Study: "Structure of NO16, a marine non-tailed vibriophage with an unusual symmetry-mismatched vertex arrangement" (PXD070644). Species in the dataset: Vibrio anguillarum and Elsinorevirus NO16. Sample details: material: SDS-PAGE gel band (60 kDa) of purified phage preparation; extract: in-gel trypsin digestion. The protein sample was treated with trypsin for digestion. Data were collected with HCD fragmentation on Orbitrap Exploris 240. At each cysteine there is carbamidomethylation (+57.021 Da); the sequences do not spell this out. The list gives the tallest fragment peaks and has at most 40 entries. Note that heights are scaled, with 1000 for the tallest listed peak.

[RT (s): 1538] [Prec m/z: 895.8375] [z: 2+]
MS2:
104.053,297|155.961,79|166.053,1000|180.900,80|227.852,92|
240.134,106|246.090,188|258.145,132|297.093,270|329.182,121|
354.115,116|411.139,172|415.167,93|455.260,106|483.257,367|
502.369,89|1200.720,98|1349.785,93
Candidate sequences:
- KEAAMPDM(+15.99)GGMGGMGGMM(+15.99) - 0.25
- KEAAMPDMGGM(+15.99)GGMGGMM(+15.99) - 0.25
- KEAAM(+15.99)PDMGGMGGMGGMM(+15.99) - 0.25
- KEAAMPDMGGMGGM(+15.99)GGMM(+15.99) - 0.10
Precursor neutral mass: 1789.660 Da
Assignments, assuming the first: imm. M 104.053 | y1 166.053 | b2-H2O 240.134 | int. GGM 246.090 | b2 258.145 | y2 297.093 | b3 329.182 | y3 354.115 | y4 411.139 | int. AMPD 415.167